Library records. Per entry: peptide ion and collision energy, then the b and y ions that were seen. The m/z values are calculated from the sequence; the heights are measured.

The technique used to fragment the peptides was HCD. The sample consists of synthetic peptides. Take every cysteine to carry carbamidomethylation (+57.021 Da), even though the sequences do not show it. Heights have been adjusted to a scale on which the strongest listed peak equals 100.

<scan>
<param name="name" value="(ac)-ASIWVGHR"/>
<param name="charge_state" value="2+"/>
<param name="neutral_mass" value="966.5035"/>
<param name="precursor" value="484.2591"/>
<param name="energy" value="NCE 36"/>
<mz>854.4631 767.4311 654.3470 500.2504 468.2677 427.7352 384.2192 369.1993 327.6772 314.1711 312.1779 201.0870 175.1190</mz>
<intensity>6 8 100 6 51 1 2 45 7 18 4 11 22</intensity>
<ion>"y7" "y6" "y5" "b4" "y4" "y7^2" "y6^2" "y3" "y5^2" "b3" "y2" "b2" "y1"</ion>
</scan>

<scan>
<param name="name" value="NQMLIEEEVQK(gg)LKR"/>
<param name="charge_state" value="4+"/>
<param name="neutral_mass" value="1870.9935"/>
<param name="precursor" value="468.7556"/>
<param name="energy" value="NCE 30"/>
<mz>885.5629 786.4944 749.9330 729.3600 693.3910 658.4359 636.8489 600.3174 572.3276 507.8064 487.2333 443.2851 416.2980 393.7509 374.1493 303.2139 295.8591 243.1088 175.1190</mz>
<intensity>14 27 5 6 19 29 100 16 85 70 70 55 14 24 97 19 5 79 28</intensity>
<ion>"y6" "y5" "y11^2" "b6" "y10^2" "y4" "y9^2" "b5" "y8^2" "y7^2" "b4" "y6^2" "y3" "y5^2" "b3" "y2" "y6^3" "b2" "y1"</ion>
</scan>

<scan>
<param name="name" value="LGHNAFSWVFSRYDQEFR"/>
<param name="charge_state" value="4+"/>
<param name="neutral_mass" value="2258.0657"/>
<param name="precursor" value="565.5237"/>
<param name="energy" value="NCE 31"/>
<mz>913.4315 857.3788 810.3837 766.8677 727.3522 694.3155 673.8280 640.3202 624.2938 580.2878 579.2885 550.7596 507.2436 493.2518 457.2194 451.2299 422.2146 364.1797 322.1874 308.1717 175.1190</mz>
<intensity>6 2 10 14 9 2 55 7 100 4 9 16 1 6 2 1 2 1 15 2 5</intensity>
<ion>"b8" "y6" "y12^2" "y11^2" "b7" "y5" "y10^2" "b6" "y9^2" "b10^2" "y4" "y8^2" "y7^2" "b5" "b8^2" "y3" "b4" "b7^2" "y2" "b3" "y1"</ion>
</scan>

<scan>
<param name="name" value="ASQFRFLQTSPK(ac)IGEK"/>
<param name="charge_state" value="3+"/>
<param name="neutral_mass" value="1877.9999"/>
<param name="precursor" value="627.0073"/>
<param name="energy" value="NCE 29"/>
<mz>1166.5953 978.5156 904.4887 901.4989 860.9727 850.4570 800.4512 796.9434 737.3729 723.4092 713.4192 590.3045 540.2853 489.7614 446.2609 400.7292 357.2133 333.1768 287.1350 159.0764 147.1128</mz>
<intensity>6 15 14 36 47 20 29 65 9 11 100 4 3 5 11 11 32 13 3 13 19</intensity>
<ion>"b10" "b8" "y15^2" "y8" "y14^2" "b7" "y7" "y13^2" "b6" "y12^2" "y6" "b5" "b9^2" "b8^2" "y4" "y7^2" "y6^2" "y3" "b3" "b2" "y1"</ion>
</scan>